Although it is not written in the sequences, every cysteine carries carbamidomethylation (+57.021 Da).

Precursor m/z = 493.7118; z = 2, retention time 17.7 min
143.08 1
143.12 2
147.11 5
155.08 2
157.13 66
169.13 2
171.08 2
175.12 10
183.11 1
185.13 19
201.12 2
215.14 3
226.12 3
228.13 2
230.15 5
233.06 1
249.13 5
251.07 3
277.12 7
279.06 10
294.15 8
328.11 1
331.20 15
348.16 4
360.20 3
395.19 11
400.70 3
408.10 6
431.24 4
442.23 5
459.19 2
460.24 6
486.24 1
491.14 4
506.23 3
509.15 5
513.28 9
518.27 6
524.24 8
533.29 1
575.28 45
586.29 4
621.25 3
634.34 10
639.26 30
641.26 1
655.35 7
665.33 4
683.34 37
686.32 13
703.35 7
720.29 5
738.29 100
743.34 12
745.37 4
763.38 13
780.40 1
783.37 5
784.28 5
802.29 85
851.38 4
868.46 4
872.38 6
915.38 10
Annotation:
147.11: y1 +K
294.15: y2 +M[Oxidation]
395.19: y3 +T
524.24: y4 +E
639.26: y5 +D
802.29: y6 +M[Dioxidation]
915.38: y7 +L
185.13: b2 +AL
348.16: b3 +M[Dioxidation]
230.15: y2-64
277.12: y2-17
331.20: y3-64
460.24: y4-64
506.23: y4-18
621.25: y5-18
738.29: y6-64
784.28: y6-18
851.38: y7-64
157.13: a2
408.10: internal M[Dioxidation]DE
509.15: internal M[Dioxidation]DET
Leading candidate: ALM[Dioxidation]DETM[Oxidation]K
Probability: 0.90
Error: -0.6 ppm
Explained intensity: 60%
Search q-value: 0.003
From protein: Apolipoprotein E (APOE, P02649)
Position in protein: 80-87
Observed mass: 985.409 Da
Residues whose order the peaks leave open: none

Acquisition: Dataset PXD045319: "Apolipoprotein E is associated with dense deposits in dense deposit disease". Sample species: Homo sapiens. Recorded for this sample: material: laser-microdissected glomeruli (FFPE kidney biopsy); clinical group: dense deposit disease. enzyme=trypsin.